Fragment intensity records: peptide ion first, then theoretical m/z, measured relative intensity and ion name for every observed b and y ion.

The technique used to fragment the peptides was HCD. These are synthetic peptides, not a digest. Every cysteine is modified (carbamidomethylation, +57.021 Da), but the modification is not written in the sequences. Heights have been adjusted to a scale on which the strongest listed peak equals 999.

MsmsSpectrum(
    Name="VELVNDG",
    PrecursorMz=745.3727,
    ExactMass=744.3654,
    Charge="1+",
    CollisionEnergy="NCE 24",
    Mz=[229.118,305.109,342.202,404.178,441.271,517.262,555.314,646.304,670.341],
    abundance=[160,290,919,390,999,400,320,30,460],
    assignment=["b2","y3","b3","y4","b4","y5","b5","y6","b6"]
)

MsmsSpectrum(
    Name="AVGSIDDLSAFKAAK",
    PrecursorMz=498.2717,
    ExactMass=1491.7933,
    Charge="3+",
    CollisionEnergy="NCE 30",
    Mz=[147.113,171.113,218.150,228.134,289.187,315.166,361.713,417.282,418.255,475.769,533.282,564.350,589.824,633.340,635.388,658.304,661.851,711.385,722.420,835.504,950.531,1065.557,1178.642],
    abundance=[100,410,70,50,120,20,30,90,50,60,220,110,220,130,160,10,999,40,430,130,140,270,20],
    assignment=["y1","b2","y2","b3","y3","b4","y7(2+)","y4","y8(2+)","y9(2+)","y10(2+)","y5","y11(2+)","y12(2+)","y6","b7","y13(2+)","y14(2+)","y7","y8","y9","y10","y11"]
)

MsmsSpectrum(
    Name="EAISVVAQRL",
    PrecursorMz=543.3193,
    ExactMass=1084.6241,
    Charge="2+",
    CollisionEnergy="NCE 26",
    Mz=[132.102,201.087,288.203,293.687,314.171,386.737,401.203,416.262,443.279,477.772,487.299,500.271,586.367,685.436,772.468,885.552,956.589],
    abundance=[20,350,50,10,110,20,50,120,50,30,500,40,999,320,869,180,10],
    assignment=["y1","b2","y2","y5(2+)","b3","y7(2+)","b4","y3","y8(2+)","b9(2+)","y4","b5","y5","y6","y7","y8","y9"]
)

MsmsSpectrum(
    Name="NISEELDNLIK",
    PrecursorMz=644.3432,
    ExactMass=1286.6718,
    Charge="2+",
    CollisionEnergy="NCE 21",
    Mz=[147.113,228.134,260.197,315.166,444.209,487.324,530.780,573.251,587.322,602.351,686.336,715.435,801.362,844.477,973.520,1028.490,1060.552,1141.573],
    abundance=[70,609,40,50,20,30,30,30,40,70,20,70,10,100,130,20,999,20],
    assignment=["y1","b2","y2","b3","b4","y4","y9(2+)","b5","y10(2+)","y5","b6","y6","b7","y7","y8","b9","y9","b10"]
)

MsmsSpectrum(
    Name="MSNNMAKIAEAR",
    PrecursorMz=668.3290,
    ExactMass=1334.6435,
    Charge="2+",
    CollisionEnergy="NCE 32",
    Mz=[175.119,219.080,246.156,333.123,375.199,445.250,446.236,447.166,559.320,578.206,602.809,649.243,687.415,758.452,889.492,961.459,1003.535,1090.502,1117.578,1204.610],
    abundance=[210,158,920,79,158,53,605,263,920,158,552,53,605,999,394,53,210,79,131,105],
    assignment=["y1","b2","y2","b3","y3","y8(2+)","y4","b4","y5","b5","y11(2+)","b6","y6","y7","y8","b9","y9","b10","y10","y11"]
)

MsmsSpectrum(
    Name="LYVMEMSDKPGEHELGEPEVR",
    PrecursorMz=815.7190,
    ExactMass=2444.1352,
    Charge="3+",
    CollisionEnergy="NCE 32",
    Mz=[175.119,274.187,277.155,376.223,500.283,533.270,629.325,636.306,674.828,686.347,738.876,796.389,799.431,839.905,880.405,905.425,928.473,969.947,973.437,1035.467,1065.532,1085.001,1086.485,1166.533,1348.649,1476.744],
    abundance=[210,320,999,300,390,50,50,30,260,240,420,100,270,280,40,350,160,340,20,500,160,320,40,30,549,30],
    assignment=["y1","y2","b2","b3","y4","y9(2+)","y5","b5","y12(2+)","y6","y13(2+)","y14(2+)","y7","y15(2+)","b15(2+)","y16(2+)","y8","y17(2+)","b17(2+)","y18(2+)","y9","y19(2+)","b19(2+)","y20(2+)","y12","y13"]
)

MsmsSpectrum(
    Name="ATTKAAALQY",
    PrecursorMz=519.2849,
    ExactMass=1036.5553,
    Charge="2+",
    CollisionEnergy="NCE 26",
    Mz=[173.092,182.081,308.177,310.140,364.719,402.235,423.224,428.748,473.272,494.261,544.309,615.346,728.430,764.430,856.489,865.478],
    abundance=[170,649,30,260,200,50,40,100,50,20,200,959,999,20,420,130],
    assignment=["b2","y1","b7(2+)","y2","b8(2+)","b4","y3","b9(2+)","b5","y4","b6","b7","b8","y7","b9","y8"]
)

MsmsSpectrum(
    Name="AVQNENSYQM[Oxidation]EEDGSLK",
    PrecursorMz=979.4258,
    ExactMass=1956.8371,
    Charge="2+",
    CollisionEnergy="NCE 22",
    Mz=[147.113,171.113,260.197,299.171,347.229,404.250,413.214,519.277,542.257,648.320,656.300,708.801,743.332,773.322,777.362,830.344,894.373,906.395,924.398,943.907,1034.454,1052.456,1181.489,1215.520,1302.552,1310.532,1416.595,1439.574,1545.637,1554.601,1611.623,1659.680,1698.655,1787.739,1811.739],
    abundance=[110,80,120,250,60,180,110,180,330,130,160,10,130,10,180,160,999,140,280,60,130,350,60,250,300,40,360,50,130,50,10,220,30,20,20],
    assignment=["y1","b2","y2","b3","y3","y4","b4","y5","b5","y6","b6","y12(2+)","b7","y13(2+)","y7","y14(2+)","y15(2+)","b8","y8","y16(2+)","b9","y9","b10","y10","y11","b11","y12","b12","y13","b13","b14","y14","b15","y15","b16"]
)

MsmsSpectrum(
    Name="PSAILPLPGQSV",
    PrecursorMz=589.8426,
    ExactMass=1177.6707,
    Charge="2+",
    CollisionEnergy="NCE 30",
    Mz=[118.086,185.092,205.118,256.129,333.177,369.213,482.297,487.251,579.350,600.335,692.434,697.388,1061.599],
    abundance=[100,30,220,220,30,470,350,999,230,60,290,210,30],
    assignment=["y1","b2","y2","b3","y3","b4","b5","y5","b6","y6","b7","y7","b11"]
)

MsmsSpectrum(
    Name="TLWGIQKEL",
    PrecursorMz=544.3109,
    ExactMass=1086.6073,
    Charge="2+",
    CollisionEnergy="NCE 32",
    Mz=[132.102,215.139,261.145,389.239,401.218,437.245,458.240,517.298,571.324,630.382,687.404,699.382,827.477,873.483,956.520],
    abundance=[210,589,40,559,50,200,230,320,30,150,809,40,30,999,90],
    assignment=["y1","b2","y2","y3","b3","y7(2+)","b4","y4","b5","y5","y6","b6","b7","y7","b8"]
)

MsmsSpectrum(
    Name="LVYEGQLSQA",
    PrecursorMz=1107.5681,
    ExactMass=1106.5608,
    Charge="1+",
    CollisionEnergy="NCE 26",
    Mz=[213.160,218.114,305.146,376.223,418.230,505.266,546.288,562.287,603.310,690.346,732.352,803.430,890.462,895.416,1018.520],
    abundance=[130,110,140,170,120,260,160,120,210,999,160,979,290,370,180],
    assignment=["b2","y2","y3","b3","y4","b4","y5","b5","y6","b6","y7","b7","b8","y8","b9"]
)

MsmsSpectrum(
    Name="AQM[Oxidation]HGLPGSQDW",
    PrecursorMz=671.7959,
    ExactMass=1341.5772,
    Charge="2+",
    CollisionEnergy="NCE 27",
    Mz=[200.103,205.097,320.124,347.138,484.197,512.237,535.215,541.219,569.751,592.236,654.303,689.289,751.356,808.377,895.409,996.453,1023.468,1138.495,1143.489],
    abundance=[20,170,270,10,30,30,20,100,140,20,999,699,40,80,80,10,180,200,20],
    assignment=["b2","y1","y2","b3","b4","b10(2+)","y4","b5","b11(2+)","y5","b6","y6","b7","b8","b9","y9","b10","b11","y10"]
)